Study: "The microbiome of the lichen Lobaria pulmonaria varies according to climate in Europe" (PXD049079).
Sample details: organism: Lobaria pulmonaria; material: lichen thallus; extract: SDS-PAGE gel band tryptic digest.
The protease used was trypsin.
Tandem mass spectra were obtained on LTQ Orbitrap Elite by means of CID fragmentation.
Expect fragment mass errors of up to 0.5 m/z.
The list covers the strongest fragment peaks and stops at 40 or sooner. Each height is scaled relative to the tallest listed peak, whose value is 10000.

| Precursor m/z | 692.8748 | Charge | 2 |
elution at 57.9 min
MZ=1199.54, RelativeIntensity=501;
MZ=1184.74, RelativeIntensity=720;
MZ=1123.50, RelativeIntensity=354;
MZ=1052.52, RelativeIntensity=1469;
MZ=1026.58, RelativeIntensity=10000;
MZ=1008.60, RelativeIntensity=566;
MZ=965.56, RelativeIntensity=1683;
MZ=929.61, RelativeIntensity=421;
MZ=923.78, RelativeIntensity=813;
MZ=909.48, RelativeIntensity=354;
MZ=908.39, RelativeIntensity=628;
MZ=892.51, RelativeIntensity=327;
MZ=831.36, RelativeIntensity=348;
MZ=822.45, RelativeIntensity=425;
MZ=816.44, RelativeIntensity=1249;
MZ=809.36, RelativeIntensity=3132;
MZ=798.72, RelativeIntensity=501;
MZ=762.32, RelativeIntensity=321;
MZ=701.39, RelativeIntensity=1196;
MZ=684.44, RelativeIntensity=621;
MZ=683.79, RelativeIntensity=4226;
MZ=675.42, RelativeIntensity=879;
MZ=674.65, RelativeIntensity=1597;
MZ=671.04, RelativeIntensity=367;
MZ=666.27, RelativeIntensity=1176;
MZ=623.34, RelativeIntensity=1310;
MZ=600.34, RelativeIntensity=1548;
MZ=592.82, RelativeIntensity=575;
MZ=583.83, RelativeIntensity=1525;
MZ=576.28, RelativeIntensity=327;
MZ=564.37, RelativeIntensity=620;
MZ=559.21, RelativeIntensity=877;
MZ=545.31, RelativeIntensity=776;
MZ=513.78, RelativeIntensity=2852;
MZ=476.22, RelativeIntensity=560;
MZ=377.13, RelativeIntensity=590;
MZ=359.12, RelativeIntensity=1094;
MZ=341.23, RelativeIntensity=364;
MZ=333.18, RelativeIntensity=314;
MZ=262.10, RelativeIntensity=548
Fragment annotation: y5 (545.31), y7 +GV (701.39), y8 +D (816.44), y9 +I (929.61), y10 +P (1026.58), y10++ (513.78), y11++ +T (564.37), y12 +G (1184.74), y12++ (592.82), b4 (359.12), y10-H2O (1008.60), y12-H2O++ (583.83), b4-H2O (341.23), b7-H2O (666.27), b9-H2O (822.45), precursor-H2O++ (683.79)
Candidates:
* SLGTPIDGVAEGIR (0.99)
PTMs: none | Molecular formula: C59H101N17O21 | Calculated monoisotopic mass: 1383.7358 Da | Cleavages seen: 7 of 13 | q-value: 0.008 | Neutral mass: 1383.735 Da | Order not fixed by the main ion series: S1-L2, G8-V9, A10-R14